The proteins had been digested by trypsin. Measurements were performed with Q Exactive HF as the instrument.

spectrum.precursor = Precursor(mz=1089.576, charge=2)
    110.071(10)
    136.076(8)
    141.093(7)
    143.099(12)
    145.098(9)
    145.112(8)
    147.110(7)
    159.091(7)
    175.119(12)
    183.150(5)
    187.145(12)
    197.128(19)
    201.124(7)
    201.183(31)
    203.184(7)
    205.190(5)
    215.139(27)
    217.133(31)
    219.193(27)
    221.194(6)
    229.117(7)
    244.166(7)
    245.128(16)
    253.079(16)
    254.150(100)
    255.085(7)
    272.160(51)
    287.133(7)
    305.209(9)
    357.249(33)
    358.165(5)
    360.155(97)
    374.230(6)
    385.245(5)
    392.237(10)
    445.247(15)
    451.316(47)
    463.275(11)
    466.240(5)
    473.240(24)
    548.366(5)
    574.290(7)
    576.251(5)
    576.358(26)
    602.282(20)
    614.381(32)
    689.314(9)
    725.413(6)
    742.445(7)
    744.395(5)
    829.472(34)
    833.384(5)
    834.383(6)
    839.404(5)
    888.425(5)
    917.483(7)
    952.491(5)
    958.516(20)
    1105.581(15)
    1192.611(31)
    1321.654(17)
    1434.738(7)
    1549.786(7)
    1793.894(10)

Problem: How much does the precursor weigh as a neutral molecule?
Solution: That works out to 2177.137 Da: (m/z − 1.00728) × 2.

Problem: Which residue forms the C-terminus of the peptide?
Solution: Lysine (K)

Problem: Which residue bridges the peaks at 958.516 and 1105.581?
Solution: The interval measures 147.065 and matches phenylalanine (F), residue mass 147.068.

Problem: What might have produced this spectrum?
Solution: ITGLPFDLESFESQYK(+304.21)
Certainty: 0.90

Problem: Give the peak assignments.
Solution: 136.076 -> imm. Y; 187.145 -> a2; 197.128 -> b2-H2O; 201.124 -> internal DL-CO; 215.139 -> b2; 217.133 -> internal PF-CO; 229.117 -> internal DL; 244.166 -> a3; 245.128 -> internal PF; 254.150 -> b3-H2O; 272.160 -> b3; 357.249 -> a4; 360.155 -> internal PFD; 385.245 -> b4; 451.316 -> y1; 473.240 -> internal LPFD; 602.282 -> internal PFDLE; 614.381 -> y2; 689.314 -> internal PFDLES; 725.413 -> y3-NH3; 742.445 -> y3; 744.395 -> b7; 829.472 -> y4; 958.516 -> y5; 1105.581 -> y6; 1192.611 -> y7; 1321.654 -> y8; 1434.738 -> y9; 1549.786 -> y10; 1793.894 -> y12